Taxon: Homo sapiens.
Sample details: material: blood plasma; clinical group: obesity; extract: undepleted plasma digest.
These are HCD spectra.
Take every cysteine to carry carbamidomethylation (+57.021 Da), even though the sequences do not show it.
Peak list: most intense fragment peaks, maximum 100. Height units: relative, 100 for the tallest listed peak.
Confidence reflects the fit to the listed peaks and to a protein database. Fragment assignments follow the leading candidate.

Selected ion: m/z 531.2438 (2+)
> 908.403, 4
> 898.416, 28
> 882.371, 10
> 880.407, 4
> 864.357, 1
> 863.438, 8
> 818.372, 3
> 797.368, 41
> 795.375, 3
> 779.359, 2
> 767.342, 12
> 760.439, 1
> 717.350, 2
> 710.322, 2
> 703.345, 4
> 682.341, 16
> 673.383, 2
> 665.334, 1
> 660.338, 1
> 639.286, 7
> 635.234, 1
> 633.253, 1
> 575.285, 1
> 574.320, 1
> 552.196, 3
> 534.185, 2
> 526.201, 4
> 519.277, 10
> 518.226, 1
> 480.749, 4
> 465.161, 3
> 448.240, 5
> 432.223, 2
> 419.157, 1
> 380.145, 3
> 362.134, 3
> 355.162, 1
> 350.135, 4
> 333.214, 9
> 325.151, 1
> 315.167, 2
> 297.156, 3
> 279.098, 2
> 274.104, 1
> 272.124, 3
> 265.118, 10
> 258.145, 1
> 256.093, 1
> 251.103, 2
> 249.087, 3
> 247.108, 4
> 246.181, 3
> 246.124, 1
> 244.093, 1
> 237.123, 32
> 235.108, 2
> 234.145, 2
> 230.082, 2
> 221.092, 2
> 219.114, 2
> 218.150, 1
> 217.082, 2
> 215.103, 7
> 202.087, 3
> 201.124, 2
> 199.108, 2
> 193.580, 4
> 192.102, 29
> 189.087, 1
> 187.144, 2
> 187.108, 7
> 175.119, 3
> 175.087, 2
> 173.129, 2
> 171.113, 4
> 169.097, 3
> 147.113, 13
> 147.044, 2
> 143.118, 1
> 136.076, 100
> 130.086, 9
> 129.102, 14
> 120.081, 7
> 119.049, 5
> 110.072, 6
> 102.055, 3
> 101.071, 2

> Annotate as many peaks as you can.
y1-H2O (129.102) | y1-NH3 (130.086) | Imm-Y (136.076) | y1 (147.113) | internal SV-H2O (169.097) | internal SV (187.108) | internal TN(+0.98)-CO (189.087) | internal TN(+0.98) (217.082) | internal YA (235.108) | a2 (237.123) | y2 (246.181) | b2-H2O (247.108) | internal N(+0.98)Y-CO (251.103) | internal ADS-H2O (256.093) | b2 (265.118) | internal ADS (274.104) | internal N(+0.98)Y (279.098) | y3 (333.214) | internal N(+0.98)YA (350.135) | b3-H2O (362.134) | b3 (380.145) | y4 (448.240) | internal N(+0.98)YAD (465.161) | y5 (519.277) | y6 (682.341) | y7-H2O (779.359) | y7 (797.368) | y8-H2O (880.407) | y8 (898.416)

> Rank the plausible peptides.
YTN(+0.98)YADSVK
Chance of being right: 0.99
Could also be: none

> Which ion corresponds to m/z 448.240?
The peak at m/z 448.240 is y4: the last 4 residues (DSVK), charge 1+.